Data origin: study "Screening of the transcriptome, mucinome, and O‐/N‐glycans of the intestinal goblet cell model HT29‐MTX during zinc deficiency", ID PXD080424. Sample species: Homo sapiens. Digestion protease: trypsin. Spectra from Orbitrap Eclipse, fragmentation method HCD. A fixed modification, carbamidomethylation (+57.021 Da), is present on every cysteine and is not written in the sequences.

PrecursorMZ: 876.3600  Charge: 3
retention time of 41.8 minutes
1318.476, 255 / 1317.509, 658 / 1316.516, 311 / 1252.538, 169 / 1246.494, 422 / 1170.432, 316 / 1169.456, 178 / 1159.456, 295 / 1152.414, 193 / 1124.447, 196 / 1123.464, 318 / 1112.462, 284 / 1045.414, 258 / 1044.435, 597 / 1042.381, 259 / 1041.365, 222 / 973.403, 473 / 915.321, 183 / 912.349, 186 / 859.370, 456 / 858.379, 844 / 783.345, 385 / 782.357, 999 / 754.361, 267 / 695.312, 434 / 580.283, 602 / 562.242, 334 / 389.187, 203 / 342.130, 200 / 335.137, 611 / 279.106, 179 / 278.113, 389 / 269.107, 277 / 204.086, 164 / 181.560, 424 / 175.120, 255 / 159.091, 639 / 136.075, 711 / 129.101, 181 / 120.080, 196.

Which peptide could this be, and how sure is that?
MHDRLEPEDEESDADYDYQNR
Probability correct: 99%
Next best: none close

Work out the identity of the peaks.
136.075 (imm(Y)), 175.120 (y1), 269.107 (b2), 342.130 (internal-PED), 562.242 (b9 2+), 580.283 (y4), 695.312 (y5), 754.361 (a6), 782.357 (b6), 858.379 (y6), 973.403 (y7), 1044.435 (y8), 1123.464 (b9), 1159.456 (y9), 1246.494 (y10), 1252.538 (b10)

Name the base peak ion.
That peak, m/z 782.357, is b6: the first 6 residues (MHDRLE), charge 1+.